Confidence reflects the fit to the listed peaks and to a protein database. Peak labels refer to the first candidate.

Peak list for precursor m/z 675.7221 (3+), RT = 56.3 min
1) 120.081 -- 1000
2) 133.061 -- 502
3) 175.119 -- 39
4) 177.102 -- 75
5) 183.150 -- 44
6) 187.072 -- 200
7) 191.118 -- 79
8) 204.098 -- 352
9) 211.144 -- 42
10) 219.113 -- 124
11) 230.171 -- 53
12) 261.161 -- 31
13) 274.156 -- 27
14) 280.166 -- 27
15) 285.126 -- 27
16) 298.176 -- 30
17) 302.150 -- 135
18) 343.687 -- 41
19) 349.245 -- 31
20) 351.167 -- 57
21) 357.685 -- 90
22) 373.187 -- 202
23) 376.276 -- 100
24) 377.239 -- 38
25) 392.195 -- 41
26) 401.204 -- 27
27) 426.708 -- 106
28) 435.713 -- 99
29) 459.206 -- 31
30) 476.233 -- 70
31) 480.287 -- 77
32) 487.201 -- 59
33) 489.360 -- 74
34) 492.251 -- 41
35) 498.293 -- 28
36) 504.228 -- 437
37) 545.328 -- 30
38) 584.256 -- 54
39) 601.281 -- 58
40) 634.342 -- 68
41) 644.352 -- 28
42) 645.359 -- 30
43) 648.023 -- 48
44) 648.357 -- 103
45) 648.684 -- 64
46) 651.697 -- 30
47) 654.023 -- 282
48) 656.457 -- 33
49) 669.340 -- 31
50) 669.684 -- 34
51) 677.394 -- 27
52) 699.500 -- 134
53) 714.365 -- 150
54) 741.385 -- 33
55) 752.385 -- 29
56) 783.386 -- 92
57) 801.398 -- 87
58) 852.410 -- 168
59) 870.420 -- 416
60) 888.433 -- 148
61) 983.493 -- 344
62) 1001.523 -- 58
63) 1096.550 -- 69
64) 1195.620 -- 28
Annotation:
- y1, 376.276
- y2, 489.360
- y4, 699.500
- b1, 377.239
- b3, 634.342
- b7, 1096.550
- b8, 1195.620
- a1, 349.245
- Imm-F, 120.081
- whole tag, 230.171
Putative peptide: (tmt)-FQEFSDIVMPLIK(tmt) [0.98]
PTMs: a TMT 6/10/11-plex tag on the N-terminus and a TMT 6/10/11-plex tag on K13
Precursor error: +1.1 ppm
Backbone bonds with an ion: 7 of 12
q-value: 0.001
Precursor neutral mass: 2024.144 Da

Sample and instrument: Sample from Rattus norvegicus. The proteins were cleaved with trypsin. The spectra come from Q Exactive HF, and fragmentation was by HCD.